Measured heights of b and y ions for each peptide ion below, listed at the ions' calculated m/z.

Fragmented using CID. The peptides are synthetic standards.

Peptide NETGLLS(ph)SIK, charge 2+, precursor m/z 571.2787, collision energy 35
-----
- 244.093 | 48 <b2>
- 260.197 | 10 <y2>
- 314.159 | 3 <y5(2+)>
- 345.140 | 18 <b3>
- 347.229 | 9 <y3>
- 399.212 | 3 <y7(2+)>
- 402.162 | 7 <b4>
- 449.736 | 9 <y8(2+)>
- 514.227 | 62 <y4>
- 515.246 | 69 <b5>
- 627.311 | 21 <y5>
- 628.330 | 12 <b6>
- 740.395 | 10 <y6>
- 795.328 | 3 <b7>
- 797.417 | 41 <y7>
- 882.360 | 3 <b8>
- 898.465 | 100 <y8>
- 995.445 | 7 <b9>
- 1027.507 | 1 <y9>
-----

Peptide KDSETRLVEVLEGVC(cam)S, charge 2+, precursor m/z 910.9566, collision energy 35
-----
- 266.081 | 8 <y2>
- 365.149 | 2 <y3>
- 422.170 | 5 <y4>
- 460.204 | 3 <b4>
- 529.777 | 3 <b9(2+)>
- 551.213 | 11 <y5>
- 579.312 | 5 <b10(2+)>
- 630.834 | 1 <y11(2+)>
- 635.854 | 5 <b11(2+)>
- 664.297 | 28 <y6>
- 681.358 | 1 <y12(2+)>
- 700.375 | 24 <b12(2+)>
- 717.353 | 5 <b6>
- 728.886 | 34 <b13(2+)>
- 745.880 | 3 <y13(2+)>
- 763.365 | 9 <y7>
- 778.420 | 100 <b14(2+)>
- 789.396 | 6 <y14(2+)>
- 830.437 | 11 <b7>
- 846.909 | 6 <y15(2+)>
- 858.435 | 81 <b15(2+)>
- 892.408 | 23 <y8>
- 929.505 | 27 <b8>
- 991.477 | 3 <y9>
- 1058.548 | 25 <b9>
- 1104.561 | 2 <y10>
- 1157.616 | 52 <b10>
- 1260.662 | 3 <y11>
- 1270.700 | 32 <b11>
- 1361.709 | 6 <y12>
- 1399.743 | 27 <b12>
- 1456.764 | 5 <b13>
- 1555.833 | 19 <b14>
- 1577.784 | 9 <y14>
- 1692.811 | 4 <y15>
-----

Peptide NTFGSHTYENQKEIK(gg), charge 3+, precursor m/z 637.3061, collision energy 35
-----
- 187.624 | 2 <y2(2+)>
- 216.098 | 9 <b2>
- 261.156 | 24 <y1>
- 363.166 | 4 <b3>
- 374.240 | 7 <y2>
- 380.222 | 2 <y5(2+)>
- 420.188 | 2 <b4>
- 437.243 | 3 <y6(2+)>
- 501.764 | 2 <y7(2+)>
- 503.282 | 2 <y3>
- 507.220 | 5 <b5>
- 519.220 | 2 <b9(2+)>
- 576.241 | 4 <b10(2+)>
- 583.296 | 4 <y8(2+)>
- 631.377 | 6 <y4>
- 702.349 | 3 <y10(2+)>
- 704.318 | 2 <b12(2+)>
- 745.326 | 5 <b7>
- 745.865 | 10 <y11(2+)>
- 759.436 | 7 <y5>
- 768.839 | 11 <b13(2+)>
- 774.376 | 65 <y12(2+)>
- 825.381 | 100 <b14(2+)>
- 847.910 | 92 <y13(2+)>
- 873.479 | 7 <y6>
- 898.434 | 9 <y14(2+)>
- 908.390 | 2 <b8>
- 1002.521 | 3 <y7>
- 1037.432 | 3 <b9>
- 1279.534 | 2 <b11>
-----

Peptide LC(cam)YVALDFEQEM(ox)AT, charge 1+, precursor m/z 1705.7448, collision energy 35
-----
- 536.254 | 6 <b4>
- 607.291 | 22 <b5>
- 720.375 | 31 <b6>
- 724.282 | 19 <y6>
- 835.402 | 28 <b7>
- 871.350 | 41 <y7>
- 982.470 | 47 <b8>
- 986.377 | 41 <y8>
- 1099.461 | 34 <y9>
- 1111.513 | 91 <b9>
- 1170.498 | 31 <y10>
- 1239.571 | 50 <b10>
- 1269.567 | 25 <y11>
- 1368.614 | 100 <b11>
- 1432.630 | 22 <y12>
- 1515.649 | 59 <b12>
- 1586.687 | 69 <b13>
-----

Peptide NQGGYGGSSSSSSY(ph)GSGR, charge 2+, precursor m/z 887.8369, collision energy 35
-----
- 300.130 | 6 <b3>
- 319.172 | 3 <y3>
- 357.152 | 2 <b4>
- 376.194 | 28 <y4>
- 520.215 | 10 <b5>
- 577.237 | 3 <b6>
- 619.224 | 15 <y5>
- 628.233 | 2 <y13(2+)>
- 634.258 | 3 <b7>
- 706.256 | 24 <y6>
- 709.765 | 7 <y14(2+)>
- 721.290 | 3 <b8>
- 738.275 | 2 <y15(2+)>
- 766.786 | 41 <y16(2+)>
- 793.288 | 42 <y7>
- 808.322 | 4 <b9>
- 830.815 | 20 <y17(2+)>
- 880.320 | 35 <y8>
- 967.352 | 54 <y9>
- 982.386 | 6 <b11>
- 1054.384 | 38 <y10>
- 1069.418 | 3 <b12>
- 1141.416 | 29 <y11>
- 1156.450 | 3 <b13>
- 1198.437 | 23 <y12>
- 1255.459 | 100 <y13>
- 1399.480 | 8 <b14>
- 1418.522 | 11 <y14>
- 1456.501 | 5 <b15>
- 1475.543 | 18 <y15>
- 1532.565 | 50 <y16>
- 1543.533 | 5 <b16>
- 1600.555 | 2 <b17>
-----

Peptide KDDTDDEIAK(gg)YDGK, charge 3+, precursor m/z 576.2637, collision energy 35
-----
- 204.134 | 27 <y2>
- 244.129 | 2 <b2>
- 319.161 | 11 <y3>
- 359.156 | 4 <b3>
- 362.685 | 12 <y5(2+)>
- 398.203 | 54 <y6(2+)>
- 410.154 | 5 <b7(2+)>
- 454.745 | 38 <y7(2+)>
- 460.204 | 3 <b4>
- 466.696 | 7 <b8(2+)>
- 482.225 | 64 <y4>
- 502.214 | 6 <b9(2+)>
- 519.267 | 9 <y8(2+)>
- 623.283 | 35 <b10(2+)>
- 684.818 | 4 <y11(2+)>
- 690.258 | 20 <b6>
- 704.815 | 4 <b11(2+)>
- 724.362 | 66 <y5>
- 742.331 | 4 <y12(2+)>
- 762.328 | 82 <b12(2+)>
- 790.839 | 9 <b13(2+)>
- 795.400 | 100 <y6>
- 799.844 | 25 <y13(2+)>
- 819.300 | 98 <b7>
- 908.484 | 9 <y7>
- 932.384 | 49 <b8>
- 1003.421 | 23 <b9>
-----

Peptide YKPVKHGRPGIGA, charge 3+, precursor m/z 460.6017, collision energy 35
-----
- 292.166 | 6 <b2>
- 382.712 | 9 <y8(2+)>
- 446.759 | 3 <y9(2+)>
- 544.820 | 100 <y11(2+)>
- 608.867 | 2 <y12(2+)>
- 616.382 | 3 <b5>
- 617.364 | 3 <b11(2+)>
- 627.357 | 3 <y7>
- 764.416 | 4 <y8>
-----

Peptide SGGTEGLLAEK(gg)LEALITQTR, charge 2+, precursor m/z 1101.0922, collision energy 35
-----
- 404.225 | 11 <y3>
- 432.173 | 1 <b5>
- 489.194 | 1 <b6>
- 505.273 | 81 <y4>
- 579.293 | 1 <b11(2+)>
- 602.278 | 6 <b7>
- 618.357 | 61 <y5>
- 643.875 | 1 <y10(2+)>
- 700.357 | 1 <b13(2+)>
- 715.362 | 11 <b8>
- 731.441 | 57 <y6>
- 743.915 | 2 <y12(2+)>
- 786.399 | 12 <b9>
- 792.417 | 1 <b15(2+)>
- 800.457 | 4 <y13(2+)>
- 802.478 | 74 <y7>
- 856.999 | 3 <y14(2+)>
- 885.510 | 22 <y15(2+)>
- 899.483 | 2 <b17(2+)>
- 915.442 | 16 <b10>
- 931.521 | 66 <y8>
- 950.031 | 8 <y16(2+)>
- 963.513 | 2 <b18(2+)>
- 1000.555 | 4 <y17(2+)>
- 1014.036 | 2 <b19(2+)>
- 1029.066 | 13 <y18(2+)>
- 1044.605 | 100 <y9>
- 1057.576 | 5 <y19(2+)>
- 1157.580 | 18 <b11>
- 1270.664 | 28 <b12>
- 1286.743 | 52 <y10>
- 1399.706 | 27 <b13>
- 1415.785 | 51 <y11>
- 1470.743 | 22 <b14>
- 1486.822 | 75 <y12>
- 1583.828 | 30 <b15>
- 1599.906 | 32 <y13>
- 1696.912 | 44 <b16>
- 1712.990 | 3 <y14>
- 1770.012 | 5 <y15>
- 1797.959 | 6 <b17>
- 1926.018 | 9 <b18>
-----

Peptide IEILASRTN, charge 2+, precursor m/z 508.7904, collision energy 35
-----
- 234.108 | 10 <y2>
- 239.124 | 1 <y4(2+)>
- 243.134 | 65 <b2>
- 356.218 | 55 <b3>
- 387.727 | 21 <y7(2+)>
- 390.210 | 17 <y3>
- 392.240 | 6 <b7(2+)>
- 442.764 | 16 <b8(2+)>
- 452.248 | 11 <y8(2+)>
- 469.302 | 34 <b4>
- 477.242 | 70 <y4>
- 540.339 | 24 <b5>
- 548.279 | 100 <y5>
- 627.371 | 7 <b6>
- 661.363 | 77 <y6>
- 774.447 | 95 <y7>
- 783.472 | 25 <b7>
- 884.520 | 21 <b8>
- 903.489 | 4 <y8>
-----

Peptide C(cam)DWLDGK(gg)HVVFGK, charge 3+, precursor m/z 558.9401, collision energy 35
-----
- 204.134 | 4 <y2>
- 225.639 | 1 <y4(2+)>
- 276.065 | 16 <b2>
- 343.703 | 7 <y6(2+)>
- 351.203 | 11 <y3>
- 450.271 | 11 <y4>
- 462.144 | 24 <b3>
- 464.772 | 5 <y7(2+)>
- 493.283 | 79 <y8(2+)>
- 495.211 | 2 <b7(2+)>
- 549.340 | 29 <y5>
- 550.796 | 42 <y9(2+)>
- 575.228 | 5 <b4>
- 607.338 | 63 <y10(2+)>
- 613.275 | 8 <b9(2+)>
- 662.809 | 5 <b10(2+)>
- 686.398 | 13 <y6>
- 690.255 | 10 <b5>
- 700.378 | 100 <y11(2+)>
- 736.343 | 8 <b11(2+)>
- 747.277 | 5 <b6>
- 757.891 | 17 <y12(2+)>
- 764.854 | 9 <b12(2+)>
- 985.558 | 2 <y8>
- 989.415 | 2 <b7>
- 1100.585 | 1 <y9>
-----